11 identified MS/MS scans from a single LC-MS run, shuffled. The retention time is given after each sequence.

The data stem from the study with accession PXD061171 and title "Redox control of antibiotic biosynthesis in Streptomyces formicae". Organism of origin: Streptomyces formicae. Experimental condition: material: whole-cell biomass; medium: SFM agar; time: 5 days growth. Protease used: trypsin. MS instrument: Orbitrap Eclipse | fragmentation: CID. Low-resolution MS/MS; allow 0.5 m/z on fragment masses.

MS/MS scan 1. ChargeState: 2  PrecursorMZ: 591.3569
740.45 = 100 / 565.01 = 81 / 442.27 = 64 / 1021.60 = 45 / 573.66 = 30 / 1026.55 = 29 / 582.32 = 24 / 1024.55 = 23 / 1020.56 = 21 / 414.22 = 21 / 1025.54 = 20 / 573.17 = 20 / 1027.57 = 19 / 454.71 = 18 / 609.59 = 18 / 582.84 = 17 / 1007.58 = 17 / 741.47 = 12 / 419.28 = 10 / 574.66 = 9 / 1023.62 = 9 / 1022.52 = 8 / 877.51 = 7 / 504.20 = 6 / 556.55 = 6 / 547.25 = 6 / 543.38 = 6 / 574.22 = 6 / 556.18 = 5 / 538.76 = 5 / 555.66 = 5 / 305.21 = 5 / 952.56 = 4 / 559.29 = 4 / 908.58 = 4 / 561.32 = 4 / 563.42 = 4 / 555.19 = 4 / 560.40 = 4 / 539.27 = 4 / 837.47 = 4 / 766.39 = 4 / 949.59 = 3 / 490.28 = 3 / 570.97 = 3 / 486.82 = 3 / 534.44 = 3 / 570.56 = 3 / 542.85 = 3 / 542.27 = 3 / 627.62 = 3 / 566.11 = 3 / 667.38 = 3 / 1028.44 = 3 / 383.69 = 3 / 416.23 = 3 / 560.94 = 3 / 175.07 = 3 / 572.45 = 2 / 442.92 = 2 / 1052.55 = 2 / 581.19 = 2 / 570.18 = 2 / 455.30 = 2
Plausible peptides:
1. (tmtpro)-HPQVAAVR, 95%
Peak identities:
175.07,y1
414.22,a1
416.23,y4
419.28,b5^2+
442.27,b1
454.71,b6^2+
539.27,b2
582.32,parent-18^2+
667.38,b3
740.45,y7
741.47,y7 isotope
766.39,b4
837.47,b5
908.58,b6
1007.58,b7
RT (min): 36.3

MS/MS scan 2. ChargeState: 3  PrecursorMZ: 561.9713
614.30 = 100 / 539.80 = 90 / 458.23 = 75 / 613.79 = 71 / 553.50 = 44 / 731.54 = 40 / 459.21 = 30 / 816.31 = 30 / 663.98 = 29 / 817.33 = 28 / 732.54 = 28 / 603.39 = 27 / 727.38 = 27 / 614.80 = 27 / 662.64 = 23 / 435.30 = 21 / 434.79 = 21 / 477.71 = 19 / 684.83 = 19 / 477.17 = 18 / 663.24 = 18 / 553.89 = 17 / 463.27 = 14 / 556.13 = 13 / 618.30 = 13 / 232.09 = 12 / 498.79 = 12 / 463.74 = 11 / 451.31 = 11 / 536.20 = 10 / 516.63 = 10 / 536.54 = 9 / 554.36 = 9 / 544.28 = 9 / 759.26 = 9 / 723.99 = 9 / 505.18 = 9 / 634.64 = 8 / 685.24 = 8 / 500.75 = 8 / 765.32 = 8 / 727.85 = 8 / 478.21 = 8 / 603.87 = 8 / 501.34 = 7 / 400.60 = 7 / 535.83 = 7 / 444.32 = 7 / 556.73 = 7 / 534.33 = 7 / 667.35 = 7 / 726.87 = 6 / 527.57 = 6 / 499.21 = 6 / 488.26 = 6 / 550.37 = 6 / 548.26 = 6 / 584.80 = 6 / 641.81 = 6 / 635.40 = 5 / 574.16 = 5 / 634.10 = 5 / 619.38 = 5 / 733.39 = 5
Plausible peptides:
1. (tmtpro)-ISLLHGADDPEGR, 99%
Peak identities:
232.09,y2
434.79,b5^2+
458.23,y4
459.21,y4 isotope
463.27,b6^2+
477.17,y9^2+
498.79,b7^2+
505.18,b2
614.30,b9^2+
618.30,b3
619.38,b3 isotope
662.64,b10^2+
726.87,b11^2+
731.54,b4
759.26,y7
816.31,y8
RT (min): 64.2

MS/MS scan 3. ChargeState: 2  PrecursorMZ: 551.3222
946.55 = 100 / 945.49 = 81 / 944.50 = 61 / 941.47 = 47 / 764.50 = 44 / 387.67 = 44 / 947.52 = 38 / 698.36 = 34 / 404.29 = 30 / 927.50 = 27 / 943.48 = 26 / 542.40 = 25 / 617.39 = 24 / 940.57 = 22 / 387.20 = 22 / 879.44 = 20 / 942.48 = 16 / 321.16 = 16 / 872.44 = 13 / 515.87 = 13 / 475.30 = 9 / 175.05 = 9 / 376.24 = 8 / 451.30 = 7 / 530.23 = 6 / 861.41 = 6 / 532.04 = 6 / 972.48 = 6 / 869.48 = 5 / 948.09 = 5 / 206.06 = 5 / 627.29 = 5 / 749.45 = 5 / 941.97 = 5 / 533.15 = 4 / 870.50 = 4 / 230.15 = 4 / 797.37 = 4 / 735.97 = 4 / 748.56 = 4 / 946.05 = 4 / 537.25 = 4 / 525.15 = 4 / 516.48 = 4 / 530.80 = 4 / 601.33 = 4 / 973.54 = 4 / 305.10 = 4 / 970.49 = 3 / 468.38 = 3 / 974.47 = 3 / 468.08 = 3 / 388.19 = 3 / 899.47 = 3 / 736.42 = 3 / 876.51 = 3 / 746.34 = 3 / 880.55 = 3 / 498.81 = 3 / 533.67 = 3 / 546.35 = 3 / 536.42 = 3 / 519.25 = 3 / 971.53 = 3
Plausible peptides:
1. (tmtpro)-VAAAFYR, 95%
Peak identities:
175.05,y1
321.16,y2-17
376.24,a1
404.29,b1
475.30,b2
542.40,parent-18^2+
546.35,b3
617.39,b4
627.29,y5
698.36,y6
736.42,a5
764.50,b5
927.50,b6
RT (min): 64.6

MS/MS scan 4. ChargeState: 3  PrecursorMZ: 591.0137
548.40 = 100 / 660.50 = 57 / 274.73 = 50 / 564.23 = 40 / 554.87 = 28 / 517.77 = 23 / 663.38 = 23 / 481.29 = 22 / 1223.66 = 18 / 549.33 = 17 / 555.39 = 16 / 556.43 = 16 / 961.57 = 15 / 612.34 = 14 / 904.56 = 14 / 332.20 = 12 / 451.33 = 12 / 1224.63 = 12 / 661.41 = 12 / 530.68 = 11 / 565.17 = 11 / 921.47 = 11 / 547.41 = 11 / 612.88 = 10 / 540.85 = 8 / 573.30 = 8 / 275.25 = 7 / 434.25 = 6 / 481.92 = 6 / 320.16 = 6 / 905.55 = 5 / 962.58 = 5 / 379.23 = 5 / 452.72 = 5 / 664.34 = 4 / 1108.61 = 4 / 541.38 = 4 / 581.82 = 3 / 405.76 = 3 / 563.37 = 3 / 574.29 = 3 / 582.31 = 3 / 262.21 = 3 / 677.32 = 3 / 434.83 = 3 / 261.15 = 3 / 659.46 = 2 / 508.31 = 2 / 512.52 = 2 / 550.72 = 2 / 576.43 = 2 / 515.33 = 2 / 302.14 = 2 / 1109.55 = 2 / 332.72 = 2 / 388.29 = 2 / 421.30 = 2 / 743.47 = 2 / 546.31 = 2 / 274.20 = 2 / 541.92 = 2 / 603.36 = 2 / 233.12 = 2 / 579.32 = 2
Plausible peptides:
1. (tmtpro)-LELPFGFDPK(tmtpro), 99%
Peak identities:
274.73,y2^2+
332.20,y3^2+
405.76,y4^2+
451.33,y1
452.72,b5^2+
481.29,b6^2+
547.41,b2
548.40,y2
549.33,y2 isotope
554.87,b7^2+
612.34,b8^2+
660.50,b3
661.41,b3 isotope
663.38,y3
664.34,y3 isotope
677.32,y9^2+
904.56,b5
905.55,b5 isotope
961.57,b6
962.58,b6 isotope
1108.61,b7
1109.55,b7 isotope
1223.66,b8
RT (min): 98.3

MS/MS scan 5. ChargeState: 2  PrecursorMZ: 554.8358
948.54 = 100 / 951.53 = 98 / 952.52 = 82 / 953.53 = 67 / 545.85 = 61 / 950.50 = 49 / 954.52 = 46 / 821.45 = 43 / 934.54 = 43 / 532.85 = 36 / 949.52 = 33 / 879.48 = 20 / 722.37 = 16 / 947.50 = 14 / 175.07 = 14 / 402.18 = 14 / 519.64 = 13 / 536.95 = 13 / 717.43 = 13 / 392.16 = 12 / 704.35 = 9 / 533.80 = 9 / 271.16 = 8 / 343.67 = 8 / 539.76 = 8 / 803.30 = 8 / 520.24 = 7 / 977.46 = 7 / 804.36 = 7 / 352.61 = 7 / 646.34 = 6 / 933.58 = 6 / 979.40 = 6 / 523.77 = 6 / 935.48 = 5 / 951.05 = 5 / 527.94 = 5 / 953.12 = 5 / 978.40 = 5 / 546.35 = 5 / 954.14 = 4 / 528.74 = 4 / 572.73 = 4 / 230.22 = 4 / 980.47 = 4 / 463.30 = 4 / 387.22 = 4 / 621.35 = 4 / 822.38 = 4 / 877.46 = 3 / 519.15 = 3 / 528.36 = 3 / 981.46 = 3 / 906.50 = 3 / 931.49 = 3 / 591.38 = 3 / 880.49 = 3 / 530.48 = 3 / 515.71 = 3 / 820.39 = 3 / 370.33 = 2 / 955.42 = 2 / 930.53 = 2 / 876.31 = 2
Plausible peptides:
1. (tmtpro)-SAGTTVIR, 99%
Peak identities:
175.07,y1
271.16,y2-17
387.22,y3
392.16,b1
463.30,b2
520.24,b3
545.85,parent-18^2+
621.35,b4
646.34,y6
704.35,b5-18
717.43,y7
722.37,b5
821.45,b6
822.38,b6 isotope
906.50,a7
934.54,b7
935.48,b7 isotope
RT (min): 43.6

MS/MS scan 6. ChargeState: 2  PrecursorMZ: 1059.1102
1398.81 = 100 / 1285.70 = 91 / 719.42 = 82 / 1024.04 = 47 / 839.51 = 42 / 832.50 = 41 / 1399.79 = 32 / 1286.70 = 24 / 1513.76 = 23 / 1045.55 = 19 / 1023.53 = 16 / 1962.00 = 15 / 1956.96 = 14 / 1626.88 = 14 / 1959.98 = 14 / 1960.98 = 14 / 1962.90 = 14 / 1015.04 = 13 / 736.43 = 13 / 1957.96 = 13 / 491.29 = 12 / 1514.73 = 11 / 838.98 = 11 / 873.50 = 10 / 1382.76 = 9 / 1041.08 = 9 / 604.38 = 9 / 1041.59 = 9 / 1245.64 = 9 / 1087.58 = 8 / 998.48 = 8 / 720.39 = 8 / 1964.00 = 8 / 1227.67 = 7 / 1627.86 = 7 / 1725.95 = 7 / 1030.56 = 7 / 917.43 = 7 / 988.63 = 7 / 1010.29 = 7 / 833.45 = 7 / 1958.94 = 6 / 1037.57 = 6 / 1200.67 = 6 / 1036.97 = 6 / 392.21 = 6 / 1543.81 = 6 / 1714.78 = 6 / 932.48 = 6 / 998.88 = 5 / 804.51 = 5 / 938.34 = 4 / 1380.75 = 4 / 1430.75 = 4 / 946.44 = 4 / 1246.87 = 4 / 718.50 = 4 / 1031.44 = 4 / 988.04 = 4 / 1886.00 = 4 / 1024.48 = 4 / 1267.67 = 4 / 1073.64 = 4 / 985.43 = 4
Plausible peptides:
1. (tmtpro)-SVLDLPTGLTELSAAIGR, 99%
Peak identities:
392.21,b1
491.29,b2
604.38,b3
719.42,b4
720.39,b4 isotope
804.51,a5
832.50,b5
833.45,b5 isotope
917.43,y9
1087.58,b8 or y11
1200.67,b9
1267.67,y13-18
1285.70,y13
1286.70,y13 isotope
1380.75,y14-18
1398.81,y14
1399.79,y14 isotope
1430.75,b11
1513.76,y15
1514.73,y15 isotope
1543.81,b12
1626.88,y16
1627.86,y16 isotope
1725.95,y17
1886.00,b16
RT (min): 103.1

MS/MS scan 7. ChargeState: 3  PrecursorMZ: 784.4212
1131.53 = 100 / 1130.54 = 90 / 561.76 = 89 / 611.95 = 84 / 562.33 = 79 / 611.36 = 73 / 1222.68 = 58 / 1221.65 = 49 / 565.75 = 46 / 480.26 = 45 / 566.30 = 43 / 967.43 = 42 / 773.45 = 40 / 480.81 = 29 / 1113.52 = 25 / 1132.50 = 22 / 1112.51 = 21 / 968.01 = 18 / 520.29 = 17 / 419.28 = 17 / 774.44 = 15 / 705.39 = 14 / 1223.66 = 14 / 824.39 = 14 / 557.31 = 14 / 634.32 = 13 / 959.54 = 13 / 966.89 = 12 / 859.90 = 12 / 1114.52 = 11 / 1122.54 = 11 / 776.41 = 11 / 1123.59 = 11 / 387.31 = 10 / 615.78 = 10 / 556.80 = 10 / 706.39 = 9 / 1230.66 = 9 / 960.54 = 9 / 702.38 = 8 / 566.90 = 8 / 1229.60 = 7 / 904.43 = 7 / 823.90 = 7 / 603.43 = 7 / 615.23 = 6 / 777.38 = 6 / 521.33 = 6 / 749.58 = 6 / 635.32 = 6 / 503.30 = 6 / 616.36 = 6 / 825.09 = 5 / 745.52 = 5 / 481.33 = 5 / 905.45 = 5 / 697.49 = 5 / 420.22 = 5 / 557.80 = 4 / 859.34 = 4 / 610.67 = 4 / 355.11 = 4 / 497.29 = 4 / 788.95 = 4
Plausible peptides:
1. (tmtpro)-GGAIVAWYVPEGAAANTPFR, 99%
Peak identities:
387.31,b6^2+
419.28,y3 or b2
480.26,b7^2+
503.30,y4-17
520.29,y4
521.33,y4 isotope
556.80,y11-18^2+
565.75,y11^2+
603.43,b4
615.78,y12^2+
634.32,y5
635.32,y5 isotope
702.38,b5
705.39,y6
745.52,a6
773.45,b6
774.44,b6 isotope
776.41,y7
777.38,y7 isotope
824.39,b14^2+
859.90,b15^2+
904.43,y9
959.54,b7
960.54,b7 isotope
966.89,y18^2+ or b17^2+
1112.51,y11-18
1113.52,y11-17
1114.52,y11-17 isotope
1122.54,b8
1130.54,y11
1221.65,b9
1229.60,y12
RT (min): 91.4

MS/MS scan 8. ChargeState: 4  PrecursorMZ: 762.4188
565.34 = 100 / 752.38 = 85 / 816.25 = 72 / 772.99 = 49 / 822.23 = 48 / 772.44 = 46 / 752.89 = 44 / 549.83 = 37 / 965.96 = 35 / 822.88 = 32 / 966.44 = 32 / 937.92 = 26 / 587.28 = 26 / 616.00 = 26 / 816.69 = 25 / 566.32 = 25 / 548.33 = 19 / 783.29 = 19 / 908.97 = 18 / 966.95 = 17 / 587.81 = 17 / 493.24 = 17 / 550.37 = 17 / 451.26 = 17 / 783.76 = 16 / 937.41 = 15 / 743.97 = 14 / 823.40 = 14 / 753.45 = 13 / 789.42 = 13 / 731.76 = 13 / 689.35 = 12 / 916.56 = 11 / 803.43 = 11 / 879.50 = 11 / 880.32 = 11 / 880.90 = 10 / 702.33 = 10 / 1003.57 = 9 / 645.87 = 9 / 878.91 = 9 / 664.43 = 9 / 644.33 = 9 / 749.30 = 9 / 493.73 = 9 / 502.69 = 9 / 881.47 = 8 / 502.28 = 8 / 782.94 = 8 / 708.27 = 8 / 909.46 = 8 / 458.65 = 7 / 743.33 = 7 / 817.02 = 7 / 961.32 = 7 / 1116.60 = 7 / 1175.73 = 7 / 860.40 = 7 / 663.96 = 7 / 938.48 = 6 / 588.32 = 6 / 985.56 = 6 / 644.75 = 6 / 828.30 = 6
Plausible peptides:
1. (tmtpro)-ADVVNLSLGGGDTPGVDPLEATVNK(tmtpro), 99%
Peak identities:
451.26,y1
548.33,y2-17
565.34,y2
566.32,y2 isotope
645.87,y9^2+
664.43,y3
689.35,b4
702.33,b12^2+
743.33,b13-18^2+
752.38,b13^2+
772.44,y12^2+
803.43,b5
822.88,y13^2+
878.91,b16^2+
880.90,y14^2+
908.97,y15^2+
916.56,b6
937.92,y16^2+
965.96,y17^2+
1003.57,b7
1116.60,b8
1175.73,y8
RT (min): 90.0

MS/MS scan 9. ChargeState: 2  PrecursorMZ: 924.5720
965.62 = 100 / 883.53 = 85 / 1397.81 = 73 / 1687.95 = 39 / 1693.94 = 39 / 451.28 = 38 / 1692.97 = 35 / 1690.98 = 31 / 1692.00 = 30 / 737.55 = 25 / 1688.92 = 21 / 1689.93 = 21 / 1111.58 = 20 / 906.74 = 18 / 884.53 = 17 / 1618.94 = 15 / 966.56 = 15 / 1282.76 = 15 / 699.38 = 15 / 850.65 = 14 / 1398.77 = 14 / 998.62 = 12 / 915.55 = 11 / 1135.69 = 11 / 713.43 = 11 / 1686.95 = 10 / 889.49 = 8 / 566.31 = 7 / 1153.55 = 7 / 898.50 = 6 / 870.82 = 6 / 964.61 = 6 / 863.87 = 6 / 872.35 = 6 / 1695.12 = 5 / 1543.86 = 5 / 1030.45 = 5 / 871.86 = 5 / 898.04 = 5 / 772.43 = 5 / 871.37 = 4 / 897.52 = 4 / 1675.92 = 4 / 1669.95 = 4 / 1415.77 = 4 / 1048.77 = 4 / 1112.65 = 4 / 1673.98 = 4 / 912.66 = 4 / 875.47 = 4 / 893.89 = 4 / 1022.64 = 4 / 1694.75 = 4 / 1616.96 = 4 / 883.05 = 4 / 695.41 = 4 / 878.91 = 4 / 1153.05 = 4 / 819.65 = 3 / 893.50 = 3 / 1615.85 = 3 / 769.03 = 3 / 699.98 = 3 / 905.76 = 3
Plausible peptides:
1. (tmtpro)-K(tmtpro)IDGLFDK(tmtpro), 99%
Peak identities:
451.28,y1
566.31,y2
695.41,y3-18
699.38,b7^2+
713.43,y3
737.55,b1
850.65,b2
883.53,y5
884.53,y5 isotope
915.55,parent-18^2+
965.62,b3
966.56,b3 isotope
998.62,y6
1022.64,b4
1111.58,y7
1112.65,y7 isotope
1135.69,b5
1282.76,b6
1397.81,b7
1398.77,b7 isotope
RT (min): 75.4

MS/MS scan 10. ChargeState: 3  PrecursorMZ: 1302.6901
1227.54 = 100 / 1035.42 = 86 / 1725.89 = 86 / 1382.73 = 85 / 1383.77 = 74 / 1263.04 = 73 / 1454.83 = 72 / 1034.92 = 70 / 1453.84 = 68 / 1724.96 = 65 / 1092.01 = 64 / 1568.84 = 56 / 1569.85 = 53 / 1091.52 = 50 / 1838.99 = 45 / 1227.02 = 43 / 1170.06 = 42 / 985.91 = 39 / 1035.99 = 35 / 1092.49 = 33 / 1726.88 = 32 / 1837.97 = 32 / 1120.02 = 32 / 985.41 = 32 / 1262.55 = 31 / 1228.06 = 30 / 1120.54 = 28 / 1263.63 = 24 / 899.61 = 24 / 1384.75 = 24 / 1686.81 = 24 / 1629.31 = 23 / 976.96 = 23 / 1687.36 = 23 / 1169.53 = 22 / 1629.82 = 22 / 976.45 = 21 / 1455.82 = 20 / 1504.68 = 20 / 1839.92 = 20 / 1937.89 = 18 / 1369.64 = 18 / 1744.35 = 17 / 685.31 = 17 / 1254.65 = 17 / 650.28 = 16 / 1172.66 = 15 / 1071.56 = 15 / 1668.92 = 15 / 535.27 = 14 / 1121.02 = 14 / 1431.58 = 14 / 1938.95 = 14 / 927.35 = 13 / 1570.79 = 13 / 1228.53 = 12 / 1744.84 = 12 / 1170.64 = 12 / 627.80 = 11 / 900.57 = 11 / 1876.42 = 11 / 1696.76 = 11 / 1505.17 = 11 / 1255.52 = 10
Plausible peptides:
1. (tmtpro)-DDDK(tmtpro)GDDAGGGGTTVVIGVDAPLTGDLSALGLGIR, 99%
Peak identities:
535.27,b2
627.80,b6^2+
650.28,b3
685.31,b7^2+
899.61,y9
900.57,y9 isotope
985.41,b15^2+
1034.92,b16^2+
1071.56,y11
1092.01,b17^2+
1120.54,b18^2+
1170.06,b19^2+
1172.66,y12
1227.54,b20^2+
1254.65,b6
1255.52,b6 isotope
1263.04,b21^2+
1369.64,b7
1382.73,y14
1383.77,y14 isotope
1453.84,y15
1454.83,y15 isotope
1504.68,b26^2+
1568.84,y16
1569.85,y16 isotope
1629.31,y32^2+
1668.92,b12
1686.81,y33^2+
1687.36,b30-18^2+
1696.76,b30^2+
1724.96,y18 or b31^2+
1744.35,y34^2+
1837.97,y19
RT (min): 99.6

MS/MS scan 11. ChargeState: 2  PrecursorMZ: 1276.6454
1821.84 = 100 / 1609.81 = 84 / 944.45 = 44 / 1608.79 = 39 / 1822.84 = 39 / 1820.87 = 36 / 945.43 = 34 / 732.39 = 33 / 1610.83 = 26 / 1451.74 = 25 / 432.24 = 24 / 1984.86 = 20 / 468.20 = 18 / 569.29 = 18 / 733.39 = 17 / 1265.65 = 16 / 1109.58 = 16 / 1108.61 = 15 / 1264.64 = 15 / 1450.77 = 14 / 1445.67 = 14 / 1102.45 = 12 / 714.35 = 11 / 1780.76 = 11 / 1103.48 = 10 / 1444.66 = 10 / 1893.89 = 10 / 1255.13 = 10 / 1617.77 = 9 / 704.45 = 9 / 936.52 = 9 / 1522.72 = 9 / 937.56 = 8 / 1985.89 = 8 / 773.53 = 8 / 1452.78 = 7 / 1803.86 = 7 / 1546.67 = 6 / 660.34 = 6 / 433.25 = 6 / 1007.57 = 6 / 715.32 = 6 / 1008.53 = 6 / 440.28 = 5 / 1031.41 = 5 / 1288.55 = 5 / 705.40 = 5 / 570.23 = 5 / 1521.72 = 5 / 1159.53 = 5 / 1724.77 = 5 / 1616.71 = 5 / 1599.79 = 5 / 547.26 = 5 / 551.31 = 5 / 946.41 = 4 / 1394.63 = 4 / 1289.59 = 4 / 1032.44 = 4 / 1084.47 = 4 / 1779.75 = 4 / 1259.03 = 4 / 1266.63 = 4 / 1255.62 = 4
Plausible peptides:
1. (tmtpro)-YTYPDSAGEGVTAYIIDTGVR, 99%
Peak identities:
432.24,y4
433.25,y4 isotope
440.28,a1
468.20,b1
547.26,y5
551.31,b2-18
569.29,b2
570.23,b2 isotope
660.34,y6
704.45,a3
714.35,b3-18
732.39,b3
733.39,b3 isotope
773.53,y7
936.52,y8
944.45,b5
1007.57,y9
1031.41,b6
1032.44,b6 isotope
1084.47,b7-18
1102.45,b7
1103.48,b7 isotope
1108.61,y10
1159.53,b8
1264.64,y12
1288.55,b9
1289.59,b9 isotope
1444.66,b11
1450.77,y14
1521.72,y15
1608.79,y16
1616.71,b13
1779.75,b14
1803.86,y18-17
1820.87,y18
RT (min): 87.0